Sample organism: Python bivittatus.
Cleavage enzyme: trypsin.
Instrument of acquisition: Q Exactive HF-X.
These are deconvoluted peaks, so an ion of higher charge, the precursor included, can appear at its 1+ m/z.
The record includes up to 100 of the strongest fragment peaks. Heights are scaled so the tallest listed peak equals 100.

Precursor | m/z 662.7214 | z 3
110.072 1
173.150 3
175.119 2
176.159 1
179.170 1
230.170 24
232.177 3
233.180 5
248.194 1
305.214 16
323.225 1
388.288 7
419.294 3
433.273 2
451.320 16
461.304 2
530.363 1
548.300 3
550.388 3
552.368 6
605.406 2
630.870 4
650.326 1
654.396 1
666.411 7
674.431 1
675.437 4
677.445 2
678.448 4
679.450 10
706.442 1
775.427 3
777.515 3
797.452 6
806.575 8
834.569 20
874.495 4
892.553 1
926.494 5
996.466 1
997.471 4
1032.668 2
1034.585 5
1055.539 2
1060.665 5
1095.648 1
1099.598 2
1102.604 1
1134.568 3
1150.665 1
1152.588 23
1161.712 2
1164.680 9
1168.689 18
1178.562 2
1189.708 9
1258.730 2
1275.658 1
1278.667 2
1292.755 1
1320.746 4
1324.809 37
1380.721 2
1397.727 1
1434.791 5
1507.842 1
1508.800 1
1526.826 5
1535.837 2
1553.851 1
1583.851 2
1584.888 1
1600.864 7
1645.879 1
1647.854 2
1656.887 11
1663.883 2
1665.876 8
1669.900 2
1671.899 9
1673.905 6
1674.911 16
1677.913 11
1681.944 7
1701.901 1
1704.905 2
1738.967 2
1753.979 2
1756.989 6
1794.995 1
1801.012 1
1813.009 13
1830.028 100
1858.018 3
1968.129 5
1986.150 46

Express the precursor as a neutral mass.
1985.142 Da; that is (m/z − 1.00728) times 3.

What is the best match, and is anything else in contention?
{"[+304.2071]-PK[+304.2071]PEEMNTK[+304.2071]": "very high"}

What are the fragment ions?
305.214	intact tag
451.320	y1
552.368	y2
666.411	y3
797.452	y4
806.575	a2
834.569	b2
926.494	y5
1032.668	a4
1055.539	y6
1060.665	b4
1134.568	y7-H2O
1152.588	y7
1161.712	a5
1189.708	b5
1292.755	a6
1320.746	b6
1434.791	b7
1507.842	a8
1535.837	b8
1584.888	y8
1986.150	precursor

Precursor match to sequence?
theoretical_mz=662.7219; error=-0.7 ppm.

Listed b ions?
b2, b4, b5, b6, b7 and b8.

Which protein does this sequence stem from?
Calglandulin (MYL4, A0A9F2NPL7), residues 97 to 105.